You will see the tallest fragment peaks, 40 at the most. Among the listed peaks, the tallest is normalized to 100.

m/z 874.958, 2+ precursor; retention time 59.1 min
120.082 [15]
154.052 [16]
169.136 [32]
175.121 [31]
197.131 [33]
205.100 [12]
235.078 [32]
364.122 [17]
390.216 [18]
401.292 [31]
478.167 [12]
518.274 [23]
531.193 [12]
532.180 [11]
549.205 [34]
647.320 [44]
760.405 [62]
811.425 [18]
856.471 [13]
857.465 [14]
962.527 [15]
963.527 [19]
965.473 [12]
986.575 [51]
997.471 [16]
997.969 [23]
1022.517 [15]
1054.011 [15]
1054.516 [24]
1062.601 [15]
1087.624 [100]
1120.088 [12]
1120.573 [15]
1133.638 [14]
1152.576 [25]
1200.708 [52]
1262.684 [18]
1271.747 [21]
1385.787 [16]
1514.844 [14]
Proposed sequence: SM[+15.9949]ENALTLLLEQSQR
Estimated probability: 0.99
PTMs: oxidation on M2
Molecular formula: C72H125N21O27S
Monoisotopic mass: 1747.8774 Da
Share of listed intensity explained: 58%
Backbone bonds with an ion: 11 of 14
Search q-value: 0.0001
Observed mass: 1747.901 Da
Order taken from the database: S1-M2, S13-Q14
Fragment assignments: 175.12 is y1 | 390.22 is y3 | 518.27 is y4 | 647.32 is y5 | 760.41 is y6 | 986.58 is y8 | 1087.62 is y9 | 1200.71 is y10 | 1271.75 is y11 | 1385.79 is y12 | 1514.84 is y13 | 235.08 is b2 | 364.12 is b3 | 478.17 is b4 | 549.21 is b5 | 856.47 is y7-NH3 | 531.19 is b5-H2O | 532.18 is b5-NH3

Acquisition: Proteolysis was carried out with trypsin. Instrument and fragmentation method: Q Exactive HF-X, HCD.